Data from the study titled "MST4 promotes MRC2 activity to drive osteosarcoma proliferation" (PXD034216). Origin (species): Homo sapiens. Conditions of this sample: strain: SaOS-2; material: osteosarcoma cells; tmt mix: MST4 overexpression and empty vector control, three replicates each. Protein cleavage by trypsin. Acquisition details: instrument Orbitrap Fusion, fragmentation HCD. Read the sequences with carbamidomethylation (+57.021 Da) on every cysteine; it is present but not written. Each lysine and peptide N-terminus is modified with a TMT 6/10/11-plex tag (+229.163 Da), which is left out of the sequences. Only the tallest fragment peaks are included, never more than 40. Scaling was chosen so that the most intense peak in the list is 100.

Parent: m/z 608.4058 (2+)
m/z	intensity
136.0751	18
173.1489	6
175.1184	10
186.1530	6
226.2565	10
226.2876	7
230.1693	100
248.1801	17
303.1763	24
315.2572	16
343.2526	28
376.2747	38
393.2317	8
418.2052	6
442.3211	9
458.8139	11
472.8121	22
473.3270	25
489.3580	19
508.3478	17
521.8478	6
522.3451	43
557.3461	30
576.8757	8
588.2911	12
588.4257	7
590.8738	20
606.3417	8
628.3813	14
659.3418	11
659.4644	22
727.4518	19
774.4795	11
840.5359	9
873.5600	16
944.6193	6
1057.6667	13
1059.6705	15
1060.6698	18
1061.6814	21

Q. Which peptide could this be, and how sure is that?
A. IVDAVIK, very strong

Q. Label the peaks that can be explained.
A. 376.2747 (y1), 489.3580 (y2), 588.4257 (y3), 659.4644 (y4), 873.5600 (y6), 343.2526 (b1), 442.3211 (b2), 557.3461 (b3), 628.3813 (b4), 727.4518 (b5), 840.5359 (b6), 315.2572 (a1), 230.1693 (whole tag)

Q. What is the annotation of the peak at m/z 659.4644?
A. The identity of the m/z 659.4644 peak is y4: the last 4 residues (AVIK), charge 1+.

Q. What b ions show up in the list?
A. b1, b2, b3, b4, b5 and b6.